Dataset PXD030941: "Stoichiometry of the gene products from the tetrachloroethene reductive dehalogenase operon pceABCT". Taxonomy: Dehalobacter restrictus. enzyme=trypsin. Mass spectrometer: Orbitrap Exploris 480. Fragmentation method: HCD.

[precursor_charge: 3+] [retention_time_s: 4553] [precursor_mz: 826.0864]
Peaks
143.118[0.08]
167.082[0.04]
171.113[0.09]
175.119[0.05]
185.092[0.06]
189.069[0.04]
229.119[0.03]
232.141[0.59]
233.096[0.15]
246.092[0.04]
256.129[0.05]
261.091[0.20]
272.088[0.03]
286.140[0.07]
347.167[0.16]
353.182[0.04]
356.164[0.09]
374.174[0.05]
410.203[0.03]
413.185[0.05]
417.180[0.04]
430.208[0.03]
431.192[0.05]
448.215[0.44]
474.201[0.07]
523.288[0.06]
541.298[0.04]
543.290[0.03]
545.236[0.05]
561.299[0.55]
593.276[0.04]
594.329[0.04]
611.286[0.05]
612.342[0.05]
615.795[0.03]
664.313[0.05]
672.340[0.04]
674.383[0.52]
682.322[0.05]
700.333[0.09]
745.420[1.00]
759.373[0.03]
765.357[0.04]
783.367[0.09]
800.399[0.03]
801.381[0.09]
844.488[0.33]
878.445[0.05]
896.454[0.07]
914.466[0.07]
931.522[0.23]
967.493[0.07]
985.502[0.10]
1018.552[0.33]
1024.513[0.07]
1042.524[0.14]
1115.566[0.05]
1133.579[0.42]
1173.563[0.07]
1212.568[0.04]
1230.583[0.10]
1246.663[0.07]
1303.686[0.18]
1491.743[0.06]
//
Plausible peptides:
- EMLGPTATLAGMGLDSSVALLTDGR [0.99]
Calculated mass: 2475.2349 Da
Precursor error: +1.0 ppm
Protein's organism: Dehalobacter restrictus
Observed mass: 2475.237 Da
Peak annotations:
internal LG-28	143.118
internal LG	171.113
y(1)	175.119
internal GM	189.069
internal LD	229.119
y(2)	232.141
a(2)	233.096
internal GMG	246.092
internal GPT	256.129
b(2)	261.091
internal GLD	286.140
y(3)	347.167
b(3)-18	356.164
b(3)	374.174
b(4)-18	413.185
internal MGLD	417.180
y(4)-18	430.208
b(4)	431.192
y(4)	448.215
y(5)-18	543.290
y(5)	561.299
b(6)-18	611.286
a(7)	672.340
y(6)	674.383
b(7)-18	682.322
b(7)	700.333
y(7)	745.420
b(8)-18	783.367
b(8)	801.381
y(8)	844.488
b(9)-18	896.454
b(9)	914.466
y(9)	931.522
b(10)-18	967.493
b(10)	985.502
y(10)	1018.552
b(11)-18	1024.513
b(11)	1042.524
y(11)-18	1115.566
y(11)	1133.579
b(12)	1173.563
b(13)-18	1212.568
b(13)	1230.583
y(12)	1246.663
y(13)	1303.686
y(15)	1491.743